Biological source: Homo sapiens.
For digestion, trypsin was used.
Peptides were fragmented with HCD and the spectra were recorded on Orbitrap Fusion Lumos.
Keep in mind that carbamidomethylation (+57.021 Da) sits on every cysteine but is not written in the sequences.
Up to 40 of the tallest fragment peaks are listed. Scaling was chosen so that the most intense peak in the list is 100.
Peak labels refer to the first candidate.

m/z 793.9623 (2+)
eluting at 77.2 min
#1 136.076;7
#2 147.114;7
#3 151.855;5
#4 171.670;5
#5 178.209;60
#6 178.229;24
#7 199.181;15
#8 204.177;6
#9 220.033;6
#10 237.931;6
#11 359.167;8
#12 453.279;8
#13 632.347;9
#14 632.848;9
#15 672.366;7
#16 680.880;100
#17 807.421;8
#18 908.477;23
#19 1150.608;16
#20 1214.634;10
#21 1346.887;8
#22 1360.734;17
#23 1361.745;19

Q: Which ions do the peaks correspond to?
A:
ion	m/z
y1	147.114
a2	199.181
int(PLK[GG])	453.279
y10^2+	632.347
y10^2+ M+1	632.848
y11-NH3^2+	672.366
y11^2+	680.880
y7	807.421
y8	908.477
y9	1150.608
b10	1214.634
y11	1360.734
y11 M+1	1361.745

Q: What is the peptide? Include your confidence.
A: LIPLK[GG]TMTSDILK (confident)

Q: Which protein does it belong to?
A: Mitotic spindle assembly checkpoint protein MAD2B (MAD2L2, Q9UI95), residues 186 to 198.